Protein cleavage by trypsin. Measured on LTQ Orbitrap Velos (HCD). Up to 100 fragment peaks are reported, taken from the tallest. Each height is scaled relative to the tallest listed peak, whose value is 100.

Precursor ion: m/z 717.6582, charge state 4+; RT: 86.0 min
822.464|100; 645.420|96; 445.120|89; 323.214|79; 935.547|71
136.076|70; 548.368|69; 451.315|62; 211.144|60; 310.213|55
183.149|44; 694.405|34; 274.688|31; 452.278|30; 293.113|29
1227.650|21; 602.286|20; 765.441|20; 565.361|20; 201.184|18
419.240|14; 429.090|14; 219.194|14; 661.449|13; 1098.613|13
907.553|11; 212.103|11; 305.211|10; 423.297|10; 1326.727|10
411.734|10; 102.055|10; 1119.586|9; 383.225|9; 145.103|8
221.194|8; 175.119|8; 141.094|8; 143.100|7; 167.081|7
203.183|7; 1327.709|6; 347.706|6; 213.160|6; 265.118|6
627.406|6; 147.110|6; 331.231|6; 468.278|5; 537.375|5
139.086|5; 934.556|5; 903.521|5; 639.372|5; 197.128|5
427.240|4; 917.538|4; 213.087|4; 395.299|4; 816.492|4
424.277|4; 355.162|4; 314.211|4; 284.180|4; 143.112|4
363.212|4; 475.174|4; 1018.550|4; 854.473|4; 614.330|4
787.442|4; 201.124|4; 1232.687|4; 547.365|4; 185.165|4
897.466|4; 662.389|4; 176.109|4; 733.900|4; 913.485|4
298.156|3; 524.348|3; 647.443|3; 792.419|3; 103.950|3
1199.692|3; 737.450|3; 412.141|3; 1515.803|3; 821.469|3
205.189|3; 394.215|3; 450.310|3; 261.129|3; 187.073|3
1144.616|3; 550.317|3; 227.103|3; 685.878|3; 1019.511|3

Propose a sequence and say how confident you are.
(+304.21)-FLEAGIYEVPIVITDSGNPPK(+304.21), probability 0.99

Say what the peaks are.
451.315 is y1, 548.368 is y2, 274.688 is y2++, 645.420 is y3, 323.214 is y3++, 816.492 is y5, 903.521 is y6, 1018.550 is y7, 1119.586 is y8, 1232.687 is y9, 452.278 is b1, 565.361 is b2, 694.405 is b3, 765.441 is b4, 822.464 is b5, 935.547 is b6, 1098.613 is b7, 1227.650 is b8, 1326.727 is b9, 627.406 is y3-H2O, 917.538 is b6-H2O, 537.375 is a2, 737.450 is a4, 907.553 is a6, 183.149 is internal PI-CO, 185.165 is internal IV-CO, 197.128 is internal VP, 211.144 is internal PI, 212.103 is internal NP, 213.160 is internal IV, 265.118 is internal YE-CO, 293.113 is internal YE, 310.213 is internal VPI, 314.211 is internal VIT, 423.297 is internal PIVI, 524.348 is internal PIVIT, 639.372 is internal PIVITD, 102.055 is imm. E, 136.076 is imm. Y, 305.211 is intact tag, 1327.709 is b9 isotope

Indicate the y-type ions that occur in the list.
y1, y2, y3, y5, y6, y7, y8 and y9.

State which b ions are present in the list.
b1, b2, b3, b4, b5, b6, b7, b8 and b9.

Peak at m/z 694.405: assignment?
The m/z 694.405 peak is b3, meaning the first 3 residues (FLE), charge 1+.